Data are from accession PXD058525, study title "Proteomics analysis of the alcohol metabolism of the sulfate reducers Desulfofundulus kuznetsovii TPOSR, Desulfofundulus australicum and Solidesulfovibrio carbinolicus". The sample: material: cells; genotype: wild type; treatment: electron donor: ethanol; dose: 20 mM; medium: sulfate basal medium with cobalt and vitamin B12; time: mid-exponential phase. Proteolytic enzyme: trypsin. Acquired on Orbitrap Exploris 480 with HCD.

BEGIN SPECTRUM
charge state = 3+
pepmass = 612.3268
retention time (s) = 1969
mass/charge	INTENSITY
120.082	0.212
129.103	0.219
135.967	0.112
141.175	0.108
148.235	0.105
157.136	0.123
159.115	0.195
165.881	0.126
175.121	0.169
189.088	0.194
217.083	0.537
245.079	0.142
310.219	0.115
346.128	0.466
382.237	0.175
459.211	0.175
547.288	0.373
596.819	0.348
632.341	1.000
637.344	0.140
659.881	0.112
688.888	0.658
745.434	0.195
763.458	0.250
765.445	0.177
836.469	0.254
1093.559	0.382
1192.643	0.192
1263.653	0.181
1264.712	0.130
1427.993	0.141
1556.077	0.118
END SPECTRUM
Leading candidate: TDELIAVGAEAKEYLGR
Certainty: high, 99%
Elemental formula: C80H131N21O28
Calculated monoisotopic mass: 1833.9472 Da
Mass error: +6.2 ppm
Matched intensity: 67%
Bonds covered: 9 of 16
Observed mass: 1833.959 Da
Assignments: y(1)+ (175.121), y(5)+ (637.344), y(7)+ (836.469), y(10)+ (1093.559), y(10)++ (547.288), y(11)+ (1192.643), y(11)++ (596.819), y(12)++ (632.341), y(13)++ (688.888), y(14)++ (745.434), b(2)+ (217.083), b(3)+ (346.128), b(4)+ (459.211), a(2)+ (189.088), internal DE (245.079)